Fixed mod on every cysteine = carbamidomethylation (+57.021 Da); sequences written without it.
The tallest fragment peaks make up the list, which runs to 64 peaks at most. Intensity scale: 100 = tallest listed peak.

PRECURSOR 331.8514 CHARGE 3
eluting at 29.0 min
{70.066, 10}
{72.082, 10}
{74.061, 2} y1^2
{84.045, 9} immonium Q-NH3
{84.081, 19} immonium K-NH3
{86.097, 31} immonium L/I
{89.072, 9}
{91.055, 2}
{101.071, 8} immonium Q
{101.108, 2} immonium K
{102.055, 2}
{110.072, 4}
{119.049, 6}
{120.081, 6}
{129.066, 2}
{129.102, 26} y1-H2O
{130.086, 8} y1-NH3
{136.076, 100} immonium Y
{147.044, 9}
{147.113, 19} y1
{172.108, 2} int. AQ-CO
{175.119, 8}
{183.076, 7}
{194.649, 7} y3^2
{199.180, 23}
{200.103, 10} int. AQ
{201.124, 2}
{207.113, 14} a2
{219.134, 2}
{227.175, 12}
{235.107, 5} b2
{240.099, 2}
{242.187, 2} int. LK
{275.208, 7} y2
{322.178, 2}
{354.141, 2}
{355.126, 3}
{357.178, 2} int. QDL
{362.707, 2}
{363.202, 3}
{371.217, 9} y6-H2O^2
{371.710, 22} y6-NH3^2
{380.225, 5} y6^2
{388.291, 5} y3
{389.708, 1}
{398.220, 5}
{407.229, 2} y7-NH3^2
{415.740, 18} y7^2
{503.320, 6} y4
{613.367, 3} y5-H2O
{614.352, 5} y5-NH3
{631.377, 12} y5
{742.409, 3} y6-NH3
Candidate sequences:
* YAQQDLKK, 99%
Molecular formula: C44H72N12O14; Mass error: +3.3 ppm; Species: Homo sapiens; Neutral mass: 992.532 Da

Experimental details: The sample derives from Homo sapiens. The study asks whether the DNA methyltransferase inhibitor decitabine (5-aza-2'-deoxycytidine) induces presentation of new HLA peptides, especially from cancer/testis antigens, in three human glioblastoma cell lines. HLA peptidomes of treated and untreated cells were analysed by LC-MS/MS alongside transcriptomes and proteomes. Conditions of this sample: material: glioblastoma cell line cells. Ions fragmented via HCD.